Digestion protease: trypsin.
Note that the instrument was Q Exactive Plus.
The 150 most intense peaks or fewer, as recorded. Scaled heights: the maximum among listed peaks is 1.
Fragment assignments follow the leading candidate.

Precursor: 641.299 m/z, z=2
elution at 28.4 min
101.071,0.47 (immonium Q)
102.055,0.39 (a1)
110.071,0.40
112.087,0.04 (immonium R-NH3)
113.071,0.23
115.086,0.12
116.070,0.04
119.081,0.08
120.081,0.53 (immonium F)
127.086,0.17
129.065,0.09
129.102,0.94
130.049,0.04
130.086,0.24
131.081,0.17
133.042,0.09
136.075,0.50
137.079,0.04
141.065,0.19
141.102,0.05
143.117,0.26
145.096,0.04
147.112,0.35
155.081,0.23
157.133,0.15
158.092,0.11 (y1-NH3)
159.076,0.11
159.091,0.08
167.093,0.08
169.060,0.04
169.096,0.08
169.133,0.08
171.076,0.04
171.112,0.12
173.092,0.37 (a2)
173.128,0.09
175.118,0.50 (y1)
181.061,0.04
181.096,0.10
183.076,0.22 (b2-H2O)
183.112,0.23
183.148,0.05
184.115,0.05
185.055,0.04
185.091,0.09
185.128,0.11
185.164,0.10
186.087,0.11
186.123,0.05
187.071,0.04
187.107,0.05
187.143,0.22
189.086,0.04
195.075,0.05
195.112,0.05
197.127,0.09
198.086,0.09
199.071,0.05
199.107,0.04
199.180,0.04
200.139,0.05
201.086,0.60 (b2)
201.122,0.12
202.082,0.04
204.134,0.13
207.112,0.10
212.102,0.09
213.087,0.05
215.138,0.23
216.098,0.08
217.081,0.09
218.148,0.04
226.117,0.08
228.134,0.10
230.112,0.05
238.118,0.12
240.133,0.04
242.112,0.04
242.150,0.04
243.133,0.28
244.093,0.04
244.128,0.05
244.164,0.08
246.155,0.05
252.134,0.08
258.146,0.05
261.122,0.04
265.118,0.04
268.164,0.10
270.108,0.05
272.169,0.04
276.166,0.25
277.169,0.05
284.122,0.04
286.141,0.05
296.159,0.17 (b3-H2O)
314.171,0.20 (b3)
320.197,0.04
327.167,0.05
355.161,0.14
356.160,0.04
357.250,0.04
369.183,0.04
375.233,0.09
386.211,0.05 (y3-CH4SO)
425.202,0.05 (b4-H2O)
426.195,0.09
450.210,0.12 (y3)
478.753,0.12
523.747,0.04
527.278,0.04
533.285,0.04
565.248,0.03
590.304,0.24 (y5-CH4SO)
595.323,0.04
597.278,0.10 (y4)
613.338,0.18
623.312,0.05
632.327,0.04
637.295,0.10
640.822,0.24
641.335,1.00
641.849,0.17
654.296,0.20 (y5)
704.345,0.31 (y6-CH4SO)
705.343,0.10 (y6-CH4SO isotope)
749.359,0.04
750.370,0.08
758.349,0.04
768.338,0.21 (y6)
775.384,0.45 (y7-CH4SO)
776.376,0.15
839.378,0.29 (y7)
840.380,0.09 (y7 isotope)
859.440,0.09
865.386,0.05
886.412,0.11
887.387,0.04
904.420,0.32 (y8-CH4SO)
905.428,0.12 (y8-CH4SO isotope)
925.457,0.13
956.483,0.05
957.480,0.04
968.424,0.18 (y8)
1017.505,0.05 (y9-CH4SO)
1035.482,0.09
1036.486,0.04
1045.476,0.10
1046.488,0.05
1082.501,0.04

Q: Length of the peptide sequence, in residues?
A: Residue count: 11.

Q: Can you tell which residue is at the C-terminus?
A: Arginine [R].

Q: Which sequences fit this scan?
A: EALEANGFQM[+15.9949]R
Assignment confidence: 0.99

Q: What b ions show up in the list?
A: b2 and b3.

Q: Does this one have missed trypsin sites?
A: No site was missed.

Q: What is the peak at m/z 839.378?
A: m/z 839.378 represents y7, namely the last 7 residues (ANGFQMR), charge 1+.

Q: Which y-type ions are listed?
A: y1, y3, y4, y5, y6, y7 and y8.